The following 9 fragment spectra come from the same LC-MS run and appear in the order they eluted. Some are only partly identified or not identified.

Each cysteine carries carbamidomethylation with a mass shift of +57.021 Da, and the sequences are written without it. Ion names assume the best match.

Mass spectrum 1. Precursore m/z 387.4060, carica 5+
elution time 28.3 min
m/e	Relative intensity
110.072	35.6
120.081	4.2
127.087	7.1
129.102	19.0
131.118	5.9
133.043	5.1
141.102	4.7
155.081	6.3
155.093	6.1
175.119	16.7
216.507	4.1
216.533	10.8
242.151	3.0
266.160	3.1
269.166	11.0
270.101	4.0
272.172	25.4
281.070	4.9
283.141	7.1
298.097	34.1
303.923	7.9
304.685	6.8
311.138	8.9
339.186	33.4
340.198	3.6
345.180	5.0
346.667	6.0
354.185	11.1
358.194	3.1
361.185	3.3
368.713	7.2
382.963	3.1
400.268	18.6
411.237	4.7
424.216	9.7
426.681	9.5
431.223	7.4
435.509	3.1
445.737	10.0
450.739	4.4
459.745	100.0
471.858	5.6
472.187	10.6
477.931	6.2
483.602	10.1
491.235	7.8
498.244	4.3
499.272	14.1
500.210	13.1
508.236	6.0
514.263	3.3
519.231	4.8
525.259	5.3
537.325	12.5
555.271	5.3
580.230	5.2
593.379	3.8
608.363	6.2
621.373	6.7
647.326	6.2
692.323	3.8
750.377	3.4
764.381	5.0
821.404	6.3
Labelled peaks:
* 175.119 = y1
* 272.172 = y2
* 400.268 = y3
* 537.325 = y4
* 269.166 = y4²⁺
* 608.363 = y5
* 304.685 = y5²⁺
* 368.713 = y7²⁺
* 459.745 = y9²⁺
* 339.186 = y10³⁺
* 358.194 = y11³⁺
* 298.097 = b2
* 508.236 = b4
* 354.185 = b6²⁺
* 431.223 = b8²⁺
* 450.739 = y9-H2O²⁺
* 499.272 = y10-H2O²⁺
* 345.180 = b6-H2O²⁺
* 270.101 = a2
* 127.087 = int. PG-CO
* 155.081 = int. PG
* 266.160 = int. HK
* 283.141 = int. APGG
* 311.138 = int. E[-18.0106]AGA
* 110.072 = immonium H
* 133.043 = immonium C(cam)
Best candidate: HCPLKAPGGPE[-18.0106]AGAAHKPR
Reliability: 0.85
Chemical formula: C84H133N29O22S

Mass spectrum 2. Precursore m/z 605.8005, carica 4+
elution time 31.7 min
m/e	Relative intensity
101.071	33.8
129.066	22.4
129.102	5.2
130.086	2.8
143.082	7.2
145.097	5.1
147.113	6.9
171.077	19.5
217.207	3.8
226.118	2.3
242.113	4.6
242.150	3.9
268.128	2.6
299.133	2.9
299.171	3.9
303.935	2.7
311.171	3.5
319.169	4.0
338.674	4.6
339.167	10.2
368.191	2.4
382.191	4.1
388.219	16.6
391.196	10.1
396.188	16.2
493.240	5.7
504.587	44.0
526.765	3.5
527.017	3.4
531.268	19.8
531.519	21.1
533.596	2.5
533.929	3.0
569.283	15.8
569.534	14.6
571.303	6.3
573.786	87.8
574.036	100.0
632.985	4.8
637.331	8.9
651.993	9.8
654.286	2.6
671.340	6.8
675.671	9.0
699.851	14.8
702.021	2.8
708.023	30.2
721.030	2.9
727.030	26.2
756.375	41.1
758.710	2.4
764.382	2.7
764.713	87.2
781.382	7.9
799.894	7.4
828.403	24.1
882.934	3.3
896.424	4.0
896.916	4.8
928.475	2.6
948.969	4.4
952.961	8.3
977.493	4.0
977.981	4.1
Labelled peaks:
* 147.113 = y1
* 388.219 = y4
* 928.475 = y10
* 571.303 = y12²⁺
* 671.340 = y14²⁺
* 699.851 = y15²⁺
* 756.375 = y16²⁺
* 504.587 = y16³⁺
* 799.894 = y17²⁺
* 533.596 = y17³⁺
* 828.403 = y18²⁺
* 948.969 = y20²⁺
* 632.985 = y20³⁺
* 977.493 = y21²⁺
* 651.993 = y21³⁺
* 675.671 = y22³⁺
* 708.023 = y23³⁺
* 727.030 = y24³⁺
* 764.713 = y25³⁺
* 573.786 = y25⁴⁺
* 129.066 = b2
* 242.113 = b3
* 299.133 = b4
* 396.188 = b5
* 896.424 = b20²⁺
* 129.102 = y1-H2O
* 130.086 = y1-NH3
* 101.071 = a2
* 368.191 = a5
* 143.082 = int. P[+15.9949]G-CO
* 171.077 = int. P[+15.9949]G
* 226.118 = int. GPA
* 242.150 = int. P[+15.9949]K
* 268.128 = int. P[+15.9949]GP
* 299.171 = int. GP[+15.9949]K
* 339.167 = int. AP[+15.9949]GP
* 533.929 = y17³⁺+i
* 574.036 = y25⁴⁺+i
Best candidate: GAP[+15.9949]GPAGP[+15.9949]KGSP[+15.9949]GEAGRP[+15.9949]GEAGLP[+15.9949]GAK
Reliability: 0.70

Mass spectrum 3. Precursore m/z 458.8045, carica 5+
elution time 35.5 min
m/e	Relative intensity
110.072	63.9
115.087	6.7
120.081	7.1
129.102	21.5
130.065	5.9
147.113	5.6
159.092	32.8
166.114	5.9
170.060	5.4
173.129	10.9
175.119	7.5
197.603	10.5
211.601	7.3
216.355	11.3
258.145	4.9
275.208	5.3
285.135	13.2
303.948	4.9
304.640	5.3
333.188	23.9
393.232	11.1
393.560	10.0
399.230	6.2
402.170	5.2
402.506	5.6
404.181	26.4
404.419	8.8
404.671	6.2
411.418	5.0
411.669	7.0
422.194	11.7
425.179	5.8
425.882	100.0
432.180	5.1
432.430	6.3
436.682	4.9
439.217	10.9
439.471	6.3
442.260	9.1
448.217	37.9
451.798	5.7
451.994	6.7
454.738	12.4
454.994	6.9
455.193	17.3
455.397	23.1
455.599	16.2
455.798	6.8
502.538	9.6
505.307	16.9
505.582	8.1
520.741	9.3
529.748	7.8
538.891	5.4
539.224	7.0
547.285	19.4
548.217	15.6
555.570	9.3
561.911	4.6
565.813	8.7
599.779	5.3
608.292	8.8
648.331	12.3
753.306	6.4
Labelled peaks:
* 175.119 = y1
* 333.188 = y3
* 448.217 = y4
* 547.285 = y5
* 648.331 = y6
* 529.748 = y10²⁺
* 285.135 = b2
* 422.194 = b3
* 211.601 = b3²⁺
* 304.640 = b4²⁺
* 548.217 = b9²⁺
* 753.306 = b13²⁺
* 502.538 = b13³⁺
* 520.741 = y10-H2O²⁺
* 404.181 = b3-H2O
* 425.179 = b7-NH3²⁺
* 539.224 = b9-H2O²⁺
* 455.193 = p-H2O⁵⁺
* 455.397 = p-NH3⁵⁺
* 110.072 = immonium H
* 120.081 = immonium F
* 159.092 = immonium W
* 455.599 = p-NH3⁵⁺+i
* 455.798 = p-NH3⁵⁺+2i
Best candidate: HFHWGNSNDHGSEHTVDGTR
Reliability: 0.99
Chemical formula: C96H132N34O33

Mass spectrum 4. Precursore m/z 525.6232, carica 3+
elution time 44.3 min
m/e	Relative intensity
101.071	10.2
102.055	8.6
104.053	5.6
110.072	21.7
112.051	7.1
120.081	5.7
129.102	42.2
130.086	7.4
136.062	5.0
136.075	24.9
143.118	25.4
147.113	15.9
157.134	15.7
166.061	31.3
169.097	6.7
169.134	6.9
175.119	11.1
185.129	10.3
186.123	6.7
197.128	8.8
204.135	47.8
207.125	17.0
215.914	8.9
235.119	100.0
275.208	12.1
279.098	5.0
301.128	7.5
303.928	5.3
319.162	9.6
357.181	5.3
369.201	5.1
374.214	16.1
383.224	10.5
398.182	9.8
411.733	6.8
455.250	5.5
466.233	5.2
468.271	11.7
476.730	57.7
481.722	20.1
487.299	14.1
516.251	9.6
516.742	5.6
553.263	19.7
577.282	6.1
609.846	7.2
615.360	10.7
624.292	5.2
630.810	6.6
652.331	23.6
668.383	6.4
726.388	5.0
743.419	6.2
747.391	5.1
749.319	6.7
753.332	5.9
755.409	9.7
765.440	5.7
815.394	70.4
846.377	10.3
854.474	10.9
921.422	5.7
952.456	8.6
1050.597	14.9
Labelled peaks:
* 147.113 = y1
* 275.208 = y2
* 755.409 = y6
* 854.474 = y7
* 1050.597 = y9
* 609.846 = y11²⁺
* 185.129 = b2
* 357.181 = b4
* 129.102 = y1-H2O
* 130.086 = y1-NH3
* 369.201 = y6-H2O²⁺
* 468.271 = y8-H2O²⁺
* 157.134 = a2
* 110.072 = immonium H
Best candidate: LAGDPAPVVN[+0.9840]DIHKK
Reliability: 0.85
Chemical formula: C70H115N19O22

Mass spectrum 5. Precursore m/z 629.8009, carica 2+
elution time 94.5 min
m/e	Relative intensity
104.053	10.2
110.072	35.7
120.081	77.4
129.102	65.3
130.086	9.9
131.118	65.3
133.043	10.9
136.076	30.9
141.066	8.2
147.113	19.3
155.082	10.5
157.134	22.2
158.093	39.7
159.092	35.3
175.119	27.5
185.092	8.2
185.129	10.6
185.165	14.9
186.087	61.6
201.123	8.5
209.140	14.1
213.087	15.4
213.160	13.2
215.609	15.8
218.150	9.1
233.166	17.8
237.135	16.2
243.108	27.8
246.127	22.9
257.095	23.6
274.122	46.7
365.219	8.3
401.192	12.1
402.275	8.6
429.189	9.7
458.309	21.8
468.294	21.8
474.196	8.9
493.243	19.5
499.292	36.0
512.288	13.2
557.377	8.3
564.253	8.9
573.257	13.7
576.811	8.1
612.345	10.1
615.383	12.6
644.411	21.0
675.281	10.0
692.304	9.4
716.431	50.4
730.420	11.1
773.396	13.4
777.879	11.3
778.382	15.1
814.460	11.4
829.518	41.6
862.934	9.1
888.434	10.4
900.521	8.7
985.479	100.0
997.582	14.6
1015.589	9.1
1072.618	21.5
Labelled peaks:
* 147.113 = y1
* 365.219 = y3
* 512.288 = y4
* 773.396 = y6
* 888.434 = y7
* 985.479 = y8
* 493.243 = y8²⁺
* 573.257 = y9²⁺
* 274.122 = b2
* 129.102 = y1-H2O
* 130.086 = y1-NH3
* 246.127 = a2
* 474.196 = int. PN[+0.9840]NF
* 692.304 = int. PN[+0.9840]NFFA
* 120.081 = immonium F
* 133.043 = immonium C(cam)
Best candidate: ICPN[+0.9840]NFFAFK
Reliability: 0.95
Chemical formula: C60H83N13O15S | Species: Mus musculus

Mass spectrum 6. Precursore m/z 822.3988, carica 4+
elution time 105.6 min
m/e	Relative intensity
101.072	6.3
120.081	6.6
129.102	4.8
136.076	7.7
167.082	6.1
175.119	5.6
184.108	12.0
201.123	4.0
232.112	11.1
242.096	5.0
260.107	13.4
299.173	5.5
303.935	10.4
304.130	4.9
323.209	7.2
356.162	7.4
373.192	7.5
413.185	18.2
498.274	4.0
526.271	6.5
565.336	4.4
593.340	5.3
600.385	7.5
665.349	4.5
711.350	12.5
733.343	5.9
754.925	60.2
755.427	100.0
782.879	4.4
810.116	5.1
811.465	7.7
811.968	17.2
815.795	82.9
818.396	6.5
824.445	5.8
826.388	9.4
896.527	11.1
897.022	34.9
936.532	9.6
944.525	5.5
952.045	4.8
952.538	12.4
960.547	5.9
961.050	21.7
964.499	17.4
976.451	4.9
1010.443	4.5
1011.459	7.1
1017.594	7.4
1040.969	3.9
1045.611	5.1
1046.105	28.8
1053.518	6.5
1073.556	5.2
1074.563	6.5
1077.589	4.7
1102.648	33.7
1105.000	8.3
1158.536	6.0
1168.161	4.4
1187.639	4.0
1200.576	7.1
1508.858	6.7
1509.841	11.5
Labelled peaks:
* 665.349 = y5
* 964.499 = y8
* 1077.589 = y9
* 733.343 = b13²⁺
* 782.879 = b14²⁺
* 818.396 = b15²⁺
* 976.451 = b18²⁺
* 1040.969 = b19²⁺
* 1105.000 = b20²⁺
* 129.102 = y1-H2O
* 1187.639 = y10-H2O
* 101.072 = immonium Q
* 120.081 = immonium F
Best candidate: AAAADHRQELIECVANSDEQLGELFLEEK with an M+1 precursor
Reliability: 0.90
Chemical formula: C139H221N39O51S | Species: Mus musculus

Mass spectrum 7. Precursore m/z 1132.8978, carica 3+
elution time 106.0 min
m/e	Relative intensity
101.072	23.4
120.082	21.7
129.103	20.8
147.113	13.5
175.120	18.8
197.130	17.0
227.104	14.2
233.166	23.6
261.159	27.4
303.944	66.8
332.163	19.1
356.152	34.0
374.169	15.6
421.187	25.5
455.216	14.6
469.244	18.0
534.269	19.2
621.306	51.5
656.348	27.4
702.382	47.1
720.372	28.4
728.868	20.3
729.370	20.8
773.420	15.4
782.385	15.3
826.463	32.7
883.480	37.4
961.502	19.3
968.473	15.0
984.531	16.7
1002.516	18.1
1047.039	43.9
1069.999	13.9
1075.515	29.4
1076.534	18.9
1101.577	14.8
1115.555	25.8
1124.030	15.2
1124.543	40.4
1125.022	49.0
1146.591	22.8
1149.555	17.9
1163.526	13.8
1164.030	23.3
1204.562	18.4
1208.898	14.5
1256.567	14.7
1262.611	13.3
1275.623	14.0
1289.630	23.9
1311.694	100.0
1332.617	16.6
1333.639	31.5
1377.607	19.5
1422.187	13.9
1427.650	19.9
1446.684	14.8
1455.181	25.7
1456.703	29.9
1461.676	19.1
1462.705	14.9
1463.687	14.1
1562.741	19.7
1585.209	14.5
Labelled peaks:
* 147.113 = y1
* 702.382 = y7
* 773.420 = y8
* 1002.516 = y10
* 1101.577 = y11
* 1456.703 = y14
* 728.868 = y14²⁺
* 261.159 = b2
* 129.103 = y1-H2O
* 1262.611 = y23-H2O²⁺
* 233.166 = a2
* 101.072 = immonium Q
* 120.082 = immonium F
* 729.370 = y14²⁺+i
Best candidate: IFTTYLDLQTCHVFSLPEEVQTAPSVASNK with an M+1 precursor
Reliability: 0.50
Next best: IFTTYLDLQ[+0.9840]TCHVFSLPEEVQTAPSVASNK 0.05
Deamidation and a 13C precursor both add about 1 Da.

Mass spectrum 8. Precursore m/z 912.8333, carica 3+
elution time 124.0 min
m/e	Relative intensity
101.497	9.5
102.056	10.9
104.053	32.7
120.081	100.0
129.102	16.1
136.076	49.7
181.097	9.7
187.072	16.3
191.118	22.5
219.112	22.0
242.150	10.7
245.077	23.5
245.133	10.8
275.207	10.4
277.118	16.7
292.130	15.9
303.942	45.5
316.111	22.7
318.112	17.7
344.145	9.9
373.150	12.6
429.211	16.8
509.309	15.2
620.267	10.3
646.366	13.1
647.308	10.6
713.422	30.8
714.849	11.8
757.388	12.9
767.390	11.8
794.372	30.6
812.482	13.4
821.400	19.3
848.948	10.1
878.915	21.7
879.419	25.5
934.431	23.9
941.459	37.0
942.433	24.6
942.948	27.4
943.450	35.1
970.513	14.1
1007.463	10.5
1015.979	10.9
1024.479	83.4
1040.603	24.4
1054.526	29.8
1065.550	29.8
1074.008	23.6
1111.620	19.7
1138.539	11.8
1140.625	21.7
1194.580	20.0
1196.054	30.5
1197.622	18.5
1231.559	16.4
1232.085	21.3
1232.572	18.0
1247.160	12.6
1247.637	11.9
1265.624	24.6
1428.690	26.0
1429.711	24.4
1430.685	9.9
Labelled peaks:
* 713.422 = y6
* 812.482 = y7
* 1040.603 = y9
* 1111.620 = y10
* 970.513 = b9
* 1140.625 = b11
* 1197.622 = b12
* 848.948 = b16²⁺
* 129.102 = y1-H2O
* 242.150 = int. GLA
* 373.150 = int. GPW[+31.9898]
* 429.211 = int. PW[+31.9898]L
* 102.056 = immonium E
* 104.053 = immonium M
* 120.081 = immonium F
Best candidate: FGLAHLM[+15.9949]ALGLGPW[+31.9898]LAVEVPDLIQK
Reliability: 0.40

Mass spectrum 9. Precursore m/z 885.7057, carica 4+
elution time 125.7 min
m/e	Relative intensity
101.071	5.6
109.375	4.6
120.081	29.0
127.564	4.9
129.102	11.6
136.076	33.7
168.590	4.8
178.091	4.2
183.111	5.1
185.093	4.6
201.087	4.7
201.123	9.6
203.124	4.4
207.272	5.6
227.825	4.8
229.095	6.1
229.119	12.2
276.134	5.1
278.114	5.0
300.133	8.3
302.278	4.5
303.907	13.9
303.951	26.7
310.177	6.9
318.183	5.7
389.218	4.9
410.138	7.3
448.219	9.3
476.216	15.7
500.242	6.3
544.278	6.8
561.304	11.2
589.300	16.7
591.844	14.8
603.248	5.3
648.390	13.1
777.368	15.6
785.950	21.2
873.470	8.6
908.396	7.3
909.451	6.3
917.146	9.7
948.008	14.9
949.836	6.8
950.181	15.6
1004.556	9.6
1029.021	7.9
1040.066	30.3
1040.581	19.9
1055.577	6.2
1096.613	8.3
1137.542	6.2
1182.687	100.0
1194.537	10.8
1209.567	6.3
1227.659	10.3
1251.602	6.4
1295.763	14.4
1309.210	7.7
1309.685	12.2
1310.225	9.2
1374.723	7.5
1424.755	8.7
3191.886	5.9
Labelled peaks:
* 310.177 = y2
* 948.008 = y16²⁺
* 1004.556 = y17²⁺
* 1040.066 = y18²⁺
* 1096.613 = y19²⁺
* 1227.659 = y21²⁺
* 1309.210 = y22²⁺
* 1374.723 = y23²⁺
* 949.836 = y24³⁺
* 229.119 = b2
* 129.102 = y1-H2O
* 603.248 = b5-NH3
* 201.123 = a2
* 410.138 = int. MYD
* 101.071 = immonium Q
* 120.081 = immonium F
* 136.076 = immonium Y
Best candidate: LDYNNAVMYDFLALGDINKDKVQDVLFLYK with an M+2 precursor
Reliability: 0.75
Next best: LDYN[+0.9840]NAVMYDFLALGDINKDKVQDVLFLYK with an M+1 precursor 0.05; LDYNN[+0.9840]AVMYDFLALGDINKDKVQDVLFLYK with an M+1 precursor 0.05
Deamidation and a 13C precursor both add about 1 Da.
Species: Mus musculus

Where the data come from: This one is from Mus musculus. Conditions of this sample: genotype: wild type; health: healthy. Protease for the digest: trypsin. Instrument = Q Exactive HF-X; fragmentation = HCD.